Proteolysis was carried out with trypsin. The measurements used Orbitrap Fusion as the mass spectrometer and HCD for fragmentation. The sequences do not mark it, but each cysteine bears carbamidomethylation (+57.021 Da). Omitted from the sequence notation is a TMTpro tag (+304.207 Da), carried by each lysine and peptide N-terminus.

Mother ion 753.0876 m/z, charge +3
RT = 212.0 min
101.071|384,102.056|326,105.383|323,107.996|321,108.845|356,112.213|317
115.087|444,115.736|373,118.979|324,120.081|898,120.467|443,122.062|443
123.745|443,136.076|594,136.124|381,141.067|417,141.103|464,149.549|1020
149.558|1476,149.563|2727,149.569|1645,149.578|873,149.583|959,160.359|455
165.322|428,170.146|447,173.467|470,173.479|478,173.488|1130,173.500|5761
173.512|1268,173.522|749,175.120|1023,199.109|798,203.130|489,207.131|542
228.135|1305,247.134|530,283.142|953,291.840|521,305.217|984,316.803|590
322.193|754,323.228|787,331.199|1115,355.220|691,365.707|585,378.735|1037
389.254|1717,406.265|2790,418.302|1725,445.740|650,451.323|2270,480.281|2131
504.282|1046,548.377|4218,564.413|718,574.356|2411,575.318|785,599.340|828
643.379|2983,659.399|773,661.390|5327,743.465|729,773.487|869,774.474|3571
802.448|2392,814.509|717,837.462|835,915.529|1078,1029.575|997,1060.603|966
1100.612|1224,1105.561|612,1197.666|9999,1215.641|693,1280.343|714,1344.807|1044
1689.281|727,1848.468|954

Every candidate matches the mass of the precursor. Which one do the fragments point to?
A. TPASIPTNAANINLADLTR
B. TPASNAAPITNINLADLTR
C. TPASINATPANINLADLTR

Candidate C, TPASINATPANINLADLTR. The counts of b and y ions that match are 12 for A, 10 for B and 15 for C.

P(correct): 0.99
Matched peaks: {"y1": 175.12, "PAN internal": 283.14, "whole tag": 305.22, "y3": 389.25, "b1": 406.27, "y4": 504.28, "b3": 574.36, "y5": 575.32, "y11^2": 599.34, "b4-H2O": 643.38, "b4": 661.39, "b5": 774.47, "y7": 802.45, "y8": 915.53, "y9": 1029.58, "b8": 1060.60, "y10": 1100.61, "y11": 1197.67}